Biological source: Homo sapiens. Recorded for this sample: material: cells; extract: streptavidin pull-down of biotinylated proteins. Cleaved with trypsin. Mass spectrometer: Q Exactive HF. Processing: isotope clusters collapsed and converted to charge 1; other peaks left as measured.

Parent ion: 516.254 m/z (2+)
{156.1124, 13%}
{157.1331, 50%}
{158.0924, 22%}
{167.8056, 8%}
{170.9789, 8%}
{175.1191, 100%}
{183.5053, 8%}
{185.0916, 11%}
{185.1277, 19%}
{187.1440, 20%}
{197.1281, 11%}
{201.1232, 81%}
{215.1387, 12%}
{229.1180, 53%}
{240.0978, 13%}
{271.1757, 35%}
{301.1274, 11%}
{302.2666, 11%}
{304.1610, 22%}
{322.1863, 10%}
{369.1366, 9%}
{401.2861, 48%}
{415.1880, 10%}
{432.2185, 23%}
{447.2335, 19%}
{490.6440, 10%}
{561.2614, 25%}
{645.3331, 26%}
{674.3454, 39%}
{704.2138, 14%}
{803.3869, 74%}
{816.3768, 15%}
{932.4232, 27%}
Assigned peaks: 175.12 [y1 +R], 304.16 [y2 +E], 432.22 [y3 +Q], 561.26 [y4 +E], 674.35 [y5 +L], 803.39 [y6 +E], 932.42 [y7 +E], 229.12 [b2 +VE], 158.09 [y1-17], 415.19 [y3-17], 201.12 [a2]
Candidate peptides: {"VEELEQER": "99%"}
Calculated monoisotopic mass: 1030.4931 Da
Share of listed intensity explained: 56%
Bond coverage: 7 of 7
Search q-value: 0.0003
Precursor neutral mass: 1030.493 Da
Order not fixed by the main ion series: none